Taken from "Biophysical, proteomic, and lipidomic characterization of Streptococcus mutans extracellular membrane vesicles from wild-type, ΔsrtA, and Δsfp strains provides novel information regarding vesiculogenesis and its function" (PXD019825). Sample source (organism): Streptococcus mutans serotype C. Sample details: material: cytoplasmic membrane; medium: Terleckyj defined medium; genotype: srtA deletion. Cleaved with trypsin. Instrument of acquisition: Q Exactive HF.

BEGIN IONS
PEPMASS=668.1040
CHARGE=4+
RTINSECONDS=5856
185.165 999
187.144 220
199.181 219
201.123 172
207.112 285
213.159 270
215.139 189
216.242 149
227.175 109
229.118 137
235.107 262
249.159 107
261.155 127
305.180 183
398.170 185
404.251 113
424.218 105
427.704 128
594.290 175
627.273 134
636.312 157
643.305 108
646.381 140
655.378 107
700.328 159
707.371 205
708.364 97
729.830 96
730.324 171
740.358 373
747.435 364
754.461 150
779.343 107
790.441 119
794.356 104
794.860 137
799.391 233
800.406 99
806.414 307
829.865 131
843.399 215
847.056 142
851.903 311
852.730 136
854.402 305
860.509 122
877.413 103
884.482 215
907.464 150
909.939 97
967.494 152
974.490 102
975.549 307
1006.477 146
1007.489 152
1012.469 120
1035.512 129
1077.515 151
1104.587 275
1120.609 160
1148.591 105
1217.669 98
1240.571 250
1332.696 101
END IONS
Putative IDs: {"LVYAYLKDEELDLEDLTNKVSAK": "99%"}
Explained intensity: 29%
From protein: Cysteine desulfurase (IGS65_006575, A0AAX1K0X7)
Residues: 140-162
Organism: Streptococcus mutans
Observed mass: 2668.387 Da
Fragment matches: [(185.165, "a2"), (201.123, "y2-NH3"), (213.159, "b2"), (305.180, "y3"), (398.170, "int YAY"), (404.251, "y4"), (646.381, "y6"), (747.435, "y7"), (860.509, "y8"), (909.939, "y16^2"), (975.549, "y9"), (1104.587, "y10"), (1217.669, "y11"), (1332.696, "y12")]